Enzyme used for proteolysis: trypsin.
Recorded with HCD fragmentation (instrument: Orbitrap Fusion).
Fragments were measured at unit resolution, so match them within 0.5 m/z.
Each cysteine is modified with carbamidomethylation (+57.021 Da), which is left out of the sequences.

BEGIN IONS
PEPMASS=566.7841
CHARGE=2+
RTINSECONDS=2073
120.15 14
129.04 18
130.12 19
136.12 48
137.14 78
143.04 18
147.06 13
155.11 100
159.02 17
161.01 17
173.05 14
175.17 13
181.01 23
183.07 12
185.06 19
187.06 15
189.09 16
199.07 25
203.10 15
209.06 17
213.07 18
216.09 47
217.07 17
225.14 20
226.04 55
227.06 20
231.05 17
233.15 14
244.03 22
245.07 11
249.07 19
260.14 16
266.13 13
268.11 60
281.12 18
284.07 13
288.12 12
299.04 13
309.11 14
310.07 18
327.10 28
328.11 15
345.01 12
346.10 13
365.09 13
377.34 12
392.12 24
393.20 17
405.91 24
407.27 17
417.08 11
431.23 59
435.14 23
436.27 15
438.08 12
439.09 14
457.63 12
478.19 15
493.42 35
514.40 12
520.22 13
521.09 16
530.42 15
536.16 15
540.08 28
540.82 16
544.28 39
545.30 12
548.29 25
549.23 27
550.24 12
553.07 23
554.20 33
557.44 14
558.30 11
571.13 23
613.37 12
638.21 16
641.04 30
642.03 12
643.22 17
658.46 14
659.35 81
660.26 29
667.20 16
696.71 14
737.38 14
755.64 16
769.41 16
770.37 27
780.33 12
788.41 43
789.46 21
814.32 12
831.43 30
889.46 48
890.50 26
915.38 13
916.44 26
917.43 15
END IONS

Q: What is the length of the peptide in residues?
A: It contains 9 residues.

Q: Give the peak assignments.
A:
- 155.11: y1 +K[Label:13C(6)15N(2)]
- 268.11: y2 +I
- 431.23: y3 +Y
- 544.28: y4 +L
- 659.35: y5 +D
- 788.41: y6 +E
- 889.46: y7 +T
- 244.03: b2 +EN
- 345.01: b3 +T
- 137.14: y1-H2O
- 770.37: y6-H2O
- 226.04: b2-H2O
- 327.10: b3-H2O
- 571.13: b5-H2O
- 216.09: a2
- 136.12: imm(Y)
- 545.30: y4 M+1
- 660.26: y5 M+1
- 789.46: y6 M+1
- 890.50: y7 M+1

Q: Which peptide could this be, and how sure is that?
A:
* ENTEDLYIK[Label:13C(6)15N(2)] (99%)

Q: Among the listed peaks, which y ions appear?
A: y1, y2, y3, y4, y5, y6 and y7.

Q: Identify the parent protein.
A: Homoisocitrate dehydrogenase, mitochondrial (LYS12, P40495), residues 144 to 152.